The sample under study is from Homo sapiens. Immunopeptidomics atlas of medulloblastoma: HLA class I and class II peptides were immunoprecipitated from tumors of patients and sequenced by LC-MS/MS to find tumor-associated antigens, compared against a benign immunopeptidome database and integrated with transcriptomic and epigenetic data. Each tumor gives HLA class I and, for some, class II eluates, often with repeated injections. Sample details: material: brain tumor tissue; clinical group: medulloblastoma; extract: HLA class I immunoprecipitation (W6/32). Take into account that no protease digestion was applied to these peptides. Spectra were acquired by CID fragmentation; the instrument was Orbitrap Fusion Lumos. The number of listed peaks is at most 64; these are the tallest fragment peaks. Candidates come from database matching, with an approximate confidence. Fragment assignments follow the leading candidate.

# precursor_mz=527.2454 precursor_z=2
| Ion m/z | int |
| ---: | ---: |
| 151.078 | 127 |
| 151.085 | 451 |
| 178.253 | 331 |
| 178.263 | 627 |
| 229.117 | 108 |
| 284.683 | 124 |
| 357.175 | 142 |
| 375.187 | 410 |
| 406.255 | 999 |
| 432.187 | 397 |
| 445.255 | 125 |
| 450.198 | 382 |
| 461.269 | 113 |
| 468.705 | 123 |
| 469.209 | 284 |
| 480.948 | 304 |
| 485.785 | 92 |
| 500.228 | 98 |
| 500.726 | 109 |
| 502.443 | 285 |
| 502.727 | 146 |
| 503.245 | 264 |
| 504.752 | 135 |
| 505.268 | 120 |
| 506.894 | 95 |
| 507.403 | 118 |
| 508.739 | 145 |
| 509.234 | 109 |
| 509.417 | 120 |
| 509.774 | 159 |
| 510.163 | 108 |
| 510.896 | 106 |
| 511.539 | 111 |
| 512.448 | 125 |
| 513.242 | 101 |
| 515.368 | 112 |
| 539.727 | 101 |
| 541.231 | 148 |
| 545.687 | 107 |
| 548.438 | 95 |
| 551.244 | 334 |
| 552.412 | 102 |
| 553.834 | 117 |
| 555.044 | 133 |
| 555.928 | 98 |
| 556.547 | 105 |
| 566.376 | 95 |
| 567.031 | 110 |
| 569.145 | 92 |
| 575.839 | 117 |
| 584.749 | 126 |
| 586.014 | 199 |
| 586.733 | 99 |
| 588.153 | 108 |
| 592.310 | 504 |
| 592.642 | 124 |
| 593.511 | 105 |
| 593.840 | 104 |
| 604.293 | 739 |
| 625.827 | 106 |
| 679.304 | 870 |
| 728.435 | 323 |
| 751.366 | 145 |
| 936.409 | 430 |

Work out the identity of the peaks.
375.19 (y3 +EQV), 503.25 (y4 +Q), 604.29 (y5 +T), 751.37 (y6 +F), 450.20 (b4), 551.24 (b5 +T), 679.30 (b6 +Q), 936.41 (b8 +EQ), 229.12 (y2-NH3), 357.18 (y3-H2O), 432.19 (b4-H2O)

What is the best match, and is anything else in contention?
  SQSFTQEQV (very high)

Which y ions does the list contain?
y3, y4, y5 and y6.

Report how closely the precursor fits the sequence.
The calculated m/z comes out at 527.2460, for an error of -1.1 ppm.

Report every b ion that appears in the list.
b4, b5, b6 and b8.